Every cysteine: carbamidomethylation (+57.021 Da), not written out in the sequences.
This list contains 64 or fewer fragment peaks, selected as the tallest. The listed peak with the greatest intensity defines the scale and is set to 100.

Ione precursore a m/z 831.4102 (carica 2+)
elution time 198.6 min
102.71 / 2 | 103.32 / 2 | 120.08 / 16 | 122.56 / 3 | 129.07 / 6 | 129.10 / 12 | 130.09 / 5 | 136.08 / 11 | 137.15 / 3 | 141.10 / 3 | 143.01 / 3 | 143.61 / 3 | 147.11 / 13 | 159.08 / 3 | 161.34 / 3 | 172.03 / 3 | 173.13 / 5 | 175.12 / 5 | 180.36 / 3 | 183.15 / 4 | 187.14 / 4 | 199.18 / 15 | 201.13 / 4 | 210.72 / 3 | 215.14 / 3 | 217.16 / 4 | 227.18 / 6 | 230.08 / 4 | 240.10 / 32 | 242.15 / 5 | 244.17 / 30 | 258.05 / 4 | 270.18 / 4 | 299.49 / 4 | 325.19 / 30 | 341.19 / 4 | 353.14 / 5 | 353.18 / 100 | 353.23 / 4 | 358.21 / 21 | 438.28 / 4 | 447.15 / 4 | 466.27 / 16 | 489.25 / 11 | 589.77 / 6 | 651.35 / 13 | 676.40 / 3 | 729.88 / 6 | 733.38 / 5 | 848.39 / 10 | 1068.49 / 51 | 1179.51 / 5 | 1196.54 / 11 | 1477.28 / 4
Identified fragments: 147.11 -> y1+, 244.17 -> y2+, 358.21 -> y3+, 489.25 -> y4+, 733.38 -> y6+, 1068.49 -> y9+, 1196.54 -> y10+, 240.10 -> b2+, 353.18 -> b3+, 466.27 -> b4+, 651.35 -> b6+, 129.10 -> y1-H2O+, 130.09 -> y1-NH3+, 341.19 -> y3-NH3+, 1179.51 -> y10-NH3+, 589.77 -> y10-H2O++, 325.19 -> a3+, 199.18 -> int. LL-CO, 227.18 -> int. LL, 242.15 -> int. QL, 136.08 -> Y immonium
Candidates, best first: {"[Gln->pyro-Glu]-QQLLQGYDMLMNPK": 0.99}
Intensity explained: 74%; Source protein: Protein arginine methyltransferase NDUFAF7, mitochondrial (NDUFAF7, Q7L592); Residues: 383-396; Species: Homo sapiens; Stretches of unproven order: Q1-Q2, Y7-D8, M9-L10

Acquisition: Sample organism: Homo sapiens. Recorded for this sample: method: Q Exactive, LC-MS/MS. Cleaved with trypsin. For these spectra the fragmentation method was HCD.